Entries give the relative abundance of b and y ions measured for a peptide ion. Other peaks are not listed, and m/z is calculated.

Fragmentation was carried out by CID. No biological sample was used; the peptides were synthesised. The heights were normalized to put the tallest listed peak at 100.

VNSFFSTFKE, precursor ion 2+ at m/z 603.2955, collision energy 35
<pre>
992.47 | 100.0 (y(8))
595.29 | 63.1 (b(5))
758.37 | 61.9 (y(6))
611.30 | 35.5 (y(5))
905.44 | 31.6 (y(7))
276.16 | 23.7 (y(2))
214.12 | 22.4 (b(2))
930.44 | 21.1 (b(8))
1058.53 | 19.7 (b(9))
524.27 | 18.4 (y(4))
1106.52 | 14.5 (y(9))
423.22 | 13.2 (y(3))
553.76 | 13.2 (y(9)^2)
301.15 | 10.5 (b(3))
529.77 | 9.2 (b(9)^2)
496.74 | 7.9 (y(8)^2)
448.22 | 6.6 (b(4))
682.32 | 5.3 (b(6))
783.37 | 3.9 (b(7))
306.16 | 2.6 (y(5)^2)
453.22 | 2.6 (y(7)^2)
</pre>

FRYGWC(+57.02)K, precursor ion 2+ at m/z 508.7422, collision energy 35
<pre>
710.34 | 100.0 (b(5))
870.37 | 97.0 (b(6))
713.31 | 57.0 (y(5))
307.14 | 36.0 (y(2))
435.69 | 34.0 (b(6)^2)
304.18 | 24.0 (b(2))
355.67 | 23.0 (b(5)^2)
524.26 | 14.0 (b(4))
550.24 | 11.0 (y(4))
493.22 | 7.0 (y(3))
147.11 | 6.0 (y(1))
467.24 | 5.0 (b(3))
869.41 | 4.0 (y(6))
</pre>

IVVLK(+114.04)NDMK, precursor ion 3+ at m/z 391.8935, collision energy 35
<pre>
481.26 | 100.0 (y(7)^2)
530.79 | 18.0 (y(8)^2)
213.16 | 16.0 (b(2))
278.15 | 10.0 (y(2))
431.73 | 8.0 (y(6)^2)
448.76 | 7.0 (b(7)^2)
375.18 | 3.0 (y(5)^2)
507.22 | 3.0 (y(4))
749.36 | 3.0 (y(5))
312.23 | 2.0 (b(3))
147.11 | 1.0 (y(1))
334.23 | 1.0 (b(5)^2)
</pre>

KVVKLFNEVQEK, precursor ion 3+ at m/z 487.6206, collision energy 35
<pre>
632.33 | 100.0 (y(5))
327.24 | 71.0 (b(3))
503.28 | 67.0 (y(4))
415.27 | 54.0 (b(7)^2)
666.88 | 22.0 (y(11)^2)
617.35 | 19.0 (y(10)^2)
479.79 | 16.0 (b(8)^2)
657.87 | 14.0 (b(11)^2)
404.21 | 13.0 (y(3))
529.32 | 12.0 (b(9)^2)
567.81 | 12.0 (y(9)^2)
593.35 | 11.0 (b(10)^2)
568.42 | 10.0 (b(5))
455.33 | 9.0 (b(4))
276.16 | 7.0 (y(2))
228.17 | 6.0 (b(2))
358.25 | 5.0 (b(6)^2)
829.53 | 4.0 (b(7))
147.11 | 3.0 (y(1))
284.71 | 3.0 (b(5)^2)
447.22 | 3.0 (y(7)^2)
252.14 | 2.0 (y(4)^2)
316.67 | 2.0 (y(5)^2)
715.49 | 2.0 (b(6))
893.44 | 2.0 (y(7))
373.69 | 1.0 (y(6)^2)
958.57 | 1.0 (b(8))
</pre>

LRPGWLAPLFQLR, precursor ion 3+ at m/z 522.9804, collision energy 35
<pre>
387.24 | 100.0 (y(6)^2)
397.74 | 54.0 (b(7)^2)
773.47 | 41.0 (y(6))
794.47 | 31.0 (b(7))
502.81 | 12.0 (b(9)^2)
422.76 | 11.0 (y(7)^2)
479.30 | 7.0 (y(8)^2)
563.33 | 6.0 (y(4))
723.43 | 5.0 (b(6))
362.22 | 4.0 (b(6)^2)
446.26 | 3.0 (b(8)^2)
576.34 | 3.0 (b(10)^2)
640.37 | 3.0 (b(11)^2)
676.41 | 3.0 (y(5))
288.20 | 2.0 (y(2))
416.26 | 2.0 (y(3))
424.27 | 2.0 (b(4))
649.37 | 2.0 (y(11)^2)
696.91 | 2.0 (b(12)^2)
844.50 | 2.0 (y(7))
270.19 | 1.0 (b(2))
</pre>

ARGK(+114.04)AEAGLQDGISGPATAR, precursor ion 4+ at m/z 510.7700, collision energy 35
<pre>
691.36 | 100.0 (b(13)^2)
634.82 | 60.0 (b(12)^2)
258.15 | 52.0 (y(5)^2)
659.35 | 38.0 (y(7))
330.18 | 36.0 (y(7)^2)
490.25 | 36.0 (b(14)^3)
763.39 | 34.0 (b(15)^2)
461.24 | 31.0 (b(13)^3)
484.77 | 29.0 (b(9)^2)
734.88 | 24.0 (b(14)^2)
572.32 | 16.0 (y(6))
286.66 | 15.0 (y(6)^2)
347.20 | 10.0 (y(3))
418.24 | 10.0 (y(4))
423.55 | 7.0 (b(12)^3)
515.29 | 7.0 (y(5))
598.97 | 7.0 (b(18)^3)
399.71 | 6.0 (b(7)^2)
541.61 | 4.0 (b(16)^3)
565.29 | 4.0 (b(17)^3)
606.31 | 4.0 (b(11)^2)
246.16 | 3.0 (y(2))
364.20 | 3.0 (b(6)^2)
472.74 | 3.0 (y(10)^2)
175.12 | 2.0 (y(1))
386.72 | 2.0 (y(8)^2)
428.23 | 2.0 (b(8)^2)
548.80 | 2.0 (b(10)^2)
593.31 | 2.0 (y(12)^2)
299.67 | 1.0 (b(5)^2)
604.98 | 1.0 (y(18)^3)
657.34 | 1.0 (y(14)^2)
727.38 | 1.0 (b(6))
829.45 | 1.0 (y(9))
</pre>

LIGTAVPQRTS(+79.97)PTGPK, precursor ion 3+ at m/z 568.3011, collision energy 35
<pre>
738.86 | 100.0 (y(14)^2)
730.37 | 13.0 (b(14)^2)
519.31 | 9.0 (b(10)^2)
227.18 | 7.0 (b(2))
659.83 | 7.0 (y(12)^2)
624.31 | 5.0 (y(11)^2)
574.78 | 4.0 (y(10)^2)
710.35 | 3.0 (y(13)^2)
456.28 | 2.0 (b(5))
499.29 | 2.0 (y(5))
526.25 | 2.0 (y(9)^2)
555.35 | 2.0 (b(6))
795.41 | 2.0 (y(15)^2)
</pre>

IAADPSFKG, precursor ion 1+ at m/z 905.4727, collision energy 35
<pre>
535.29 | 100.0 (y(5))
702.35 | 36.0 (b(7))
830.44 | 29.0 (b(8))
721.35 | 6.0 (y(7))
650.31 | 4.0 (y(6))
351.20 | 2.0 (y(3))
371.19 | 2.0 (b(4))
438.23 | 2.0 (y(4))
555.28 | 2.0 (b(6))
792.39 | 1.0 (y(8))
</pre>

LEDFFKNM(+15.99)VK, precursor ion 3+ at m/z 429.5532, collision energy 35
<pre>
522.76 | 100.0 (y(8)^2)
391.72 | 89.0 (y(6)^2)
587.28 | 80.0 (y(9)^2)
243.13 | 38.0 (b(2))
465.25 | 33.0 (y(7)^2)
393.22 | 23.0 (y(3))
358.16 | 20.0 (b(3))
635.35 | 20.0 (y(5))
570.77 | 17.0 (b(9)^2)
318.18 | 15.0 (y(5)^2)
505.23 | 15.0 (b(4))
521.24 | 11.0 (b(8)^2)
147.11 | 8.0 (y(1))
246.18 | 8.0 (y(2))
652.30 | 8.0 (b(5))
782.42 | 8.0 (y(6))
197.11 | 5.0 (y(3)^2)
447.72 | 3.0 (b(7)^2)
507.26 | 2.0 (y(4))
1044.52 | 2.0 (y(8))
</pre>

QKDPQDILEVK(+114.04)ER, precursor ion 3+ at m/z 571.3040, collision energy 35
<pre>
774.41 | 100.0 (y(5))
546.30 | 98.0 (y(3))
645.37 | 90.0 (y(4))
444.25 | 57.0 (y(6)^2)
887.49 | 50.0 (y(6))
304.16 | 34.0 (y(2))
670.86 | 31.0 (y(10)^2)
500.79 | 27.0 (y(7)^2)
323.19 | 22.0 (y(4)^2)
728.38 | 21.0 (y(11)^2)
469.24 | 18.0 (b(4))
534.27 | 18.0 (b(9)^2)
299.15 | 14.0 (b(5)^2)
413.21 | 14.0 (b(7)^2)
704.88 | 14.0 (b(11)^2)
387.71 | 13.0 (y(5)^2)
825.41 | 10.0 (b(7))
769.40 | 9.0 (b(12)^2)
175.12 | 7.0 (y(1))
558.31 | 7.0 (y(8)^2)
356.67 | 6.0 (b(6)^2)
372.19 | 6.0 (b(3))
583.81 | 6.0 (b(10)^2)
712.33 | 6.0 (b(6))
273.65 | 4.0 (y(3)^2)
792.42 | 4.0 (y(12)^2)
938.49 | 4.0 (b(8))
1000.58 | 4.0 (y(7))
597.30 | 3.0 (b(5))
622.34 | 2.0 (y(9)^2)
1067.54 | 2.0 (b(9))
1115.61 | 1.0 (y(8))
1166.61 | 1.0 (b(10))
</pre>

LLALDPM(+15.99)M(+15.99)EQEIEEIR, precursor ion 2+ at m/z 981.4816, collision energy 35
<pre>
718.82 | 100.0 (y(11)^2)
1436.64 | 77.0 (y(11))
1551.67 | 32.0 (y(12))
868.40 | 28.0 (y(14)^2)
776.34 | 21.0 (y(12)^2)
832.88 | 18.0 (y(13)^2)
546.29 | 16.0 (y(4))
526.32 | 15.0 (b(5))
659.37 | 10.0 (y(5))
916.47 | 10.0 (y(7))
788.41 | 9.0 (y(6))
1192.55 | 8.0 (y(9))
1416.67 | 8.0 (b(12))
417.25 | 7.0 (y(3))
1045.52 | 7.0 (y(8))
917.45 | 6.0 (b(8))
1046.49 | 6.0 (b(9))
1303.59 | 5.0 (b(11))
298.21 | 4.0 (b(3))
1545.72 | 4.0 (b(13))
288.20 | 3.0 (y(2))
411.30 | 3.0 (b(4))
770.41 | 3.0 (b(7))
924.94 | 3.0 (y(15)^2)
1174.55 | 3.0 (b(10))
1339.59 | 3.0 (y(10))
1674.76 | 3.0 (b(14))
1787.84 | 3.0 (b(15))
670.30 | 2.0 (y(10)^2)
1664.75 | 2.0 (y(13))
1735.79 | 1.0 (y(14))
</pre>

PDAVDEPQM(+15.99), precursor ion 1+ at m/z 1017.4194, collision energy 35
<pre>
391.16 | 100.0 (y(3))
627.26 | 29.0 (b(6))
852.37 | 18.0 (b(8))
520.21 | 12.0 (y(4))
498.22 | 8.0 (b(5))
635.23 | 6.0 (y(5))
805.34 | 5.0 (y(7))
383.19 | 3.0 (b(4))
724.31 | 3.0 (b(7))
734.30 | 3.0 (y(6))
294.11 | 2.0 (y(2))
</pre>